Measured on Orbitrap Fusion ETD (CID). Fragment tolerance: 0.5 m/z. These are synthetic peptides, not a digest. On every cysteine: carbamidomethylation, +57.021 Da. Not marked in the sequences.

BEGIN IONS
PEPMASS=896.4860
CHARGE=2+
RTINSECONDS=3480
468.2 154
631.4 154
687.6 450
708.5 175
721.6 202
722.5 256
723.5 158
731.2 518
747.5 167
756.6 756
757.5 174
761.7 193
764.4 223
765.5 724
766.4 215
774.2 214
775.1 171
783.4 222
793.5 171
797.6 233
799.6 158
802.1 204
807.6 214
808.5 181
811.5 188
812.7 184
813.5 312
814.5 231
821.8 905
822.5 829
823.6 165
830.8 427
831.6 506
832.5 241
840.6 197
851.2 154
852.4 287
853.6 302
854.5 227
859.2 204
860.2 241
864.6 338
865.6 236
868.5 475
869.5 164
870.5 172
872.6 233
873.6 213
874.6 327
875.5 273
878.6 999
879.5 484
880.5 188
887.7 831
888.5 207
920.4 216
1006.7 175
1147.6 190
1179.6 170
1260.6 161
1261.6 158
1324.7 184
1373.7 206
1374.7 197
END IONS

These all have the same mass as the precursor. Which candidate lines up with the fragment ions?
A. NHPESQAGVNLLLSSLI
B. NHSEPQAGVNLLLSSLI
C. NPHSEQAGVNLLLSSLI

(B)
b and y ions matched in the spectrum: 11 for A, 13 for B and 11 for C.

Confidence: 99%
Interpreted peaks: 468.2 b(4); 687.6 b(13)++; 731.2 b(14)++; 764.4 b(7); 872.6 y(8); 887.7 precursor-H2O++; 920.4 b(9); 1147.6 b(11); 1260.6 b(12); 1261.6 b(12) 13C; 1324.7 y(13); 1373.7 b(13); 1374.7 b(13) 13C